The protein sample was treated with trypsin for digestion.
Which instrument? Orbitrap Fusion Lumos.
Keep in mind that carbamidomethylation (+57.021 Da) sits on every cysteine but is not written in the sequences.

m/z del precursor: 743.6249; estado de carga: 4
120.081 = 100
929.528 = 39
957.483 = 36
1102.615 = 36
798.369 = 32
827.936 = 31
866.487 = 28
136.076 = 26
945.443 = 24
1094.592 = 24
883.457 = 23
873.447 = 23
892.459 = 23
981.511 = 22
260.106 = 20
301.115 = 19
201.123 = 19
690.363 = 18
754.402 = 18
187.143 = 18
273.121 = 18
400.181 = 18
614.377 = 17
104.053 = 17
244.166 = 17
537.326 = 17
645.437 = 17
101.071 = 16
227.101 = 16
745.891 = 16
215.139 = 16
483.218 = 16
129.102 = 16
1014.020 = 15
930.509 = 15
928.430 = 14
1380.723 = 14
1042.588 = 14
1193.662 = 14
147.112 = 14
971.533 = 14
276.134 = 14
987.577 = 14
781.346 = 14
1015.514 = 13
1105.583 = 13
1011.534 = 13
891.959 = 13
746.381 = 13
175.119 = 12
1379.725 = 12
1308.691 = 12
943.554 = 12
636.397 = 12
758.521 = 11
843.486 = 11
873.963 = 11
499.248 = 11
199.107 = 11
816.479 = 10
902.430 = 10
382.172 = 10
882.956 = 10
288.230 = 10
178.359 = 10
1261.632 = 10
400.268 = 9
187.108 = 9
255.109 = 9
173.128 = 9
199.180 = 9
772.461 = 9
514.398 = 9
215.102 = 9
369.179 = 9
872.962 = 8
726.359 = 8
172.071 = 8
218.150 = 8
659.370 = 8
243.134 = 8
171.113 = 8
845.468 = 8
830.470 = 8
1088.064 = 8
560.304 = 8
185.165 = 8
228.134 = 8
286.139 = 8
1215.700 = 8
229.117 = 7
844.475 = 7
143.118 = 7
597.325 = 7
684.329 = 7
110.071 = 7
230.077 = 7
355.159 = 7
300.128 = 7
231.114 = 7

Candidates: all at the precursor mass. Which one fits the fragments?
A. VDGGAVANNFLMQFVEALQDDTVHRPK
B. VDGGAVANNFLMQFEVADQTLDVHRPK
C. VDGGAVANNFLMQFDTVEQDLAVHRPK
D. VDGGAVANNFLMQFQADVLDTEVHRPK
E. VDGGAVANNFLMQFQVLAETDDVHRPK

VDGGAVANNFLMQFQADVLDTEVHRPK, listed as D. In terms of matched b and y ions, the counts are 16 for A, 16 for B, 16 for C, 24 for D and 18 for E.

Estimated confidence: very high, 99%
Peak labels: Q immonium 101.071 | M immonium 104.053 | H immonium 110.071 | F immonium 120.081 | y1-H2O 129.102 | int. AV-CO 143.118 | y1 147.112 | int. AV 171.113 | a2 187.108 | int. LD-CO 201.123 | b2 215.102 | int. GAV 228.134 | int. LD 229.117 | int. DGG 230.077 | y2 244.166 | int. MQ 260.106 | int. QF 276.134 | int. ADV 286.139 | int. ANN 300.128 | int. DGGA 301.115 | b5-H2O 382.172 | b5 400.181 | y3 400.268 | b6 499.248 | y4 537.326 | y10^2 597.325 | y5 636.397 | b8 684.329 | y12^2 690.363 | y13-NH3^2 745.891 | y13^2 754.402 | b9-NH3 781.346 | b9 798.369 | y14^2 827.936 | y7 866.487 | y15-H2O^2 882.956 | y15-NH3^2 883.457 | y15^2 891.959 | y15^2+i 892.459 | b10-NH3 928.430 | b10 945.443 | y16^2 957.483 | y8 981.511 | y17^2 1014.020 | y9 1094.592 | y10 1193.662 | y11 1308.691 | y12 1379.725 | y12+i 1380.723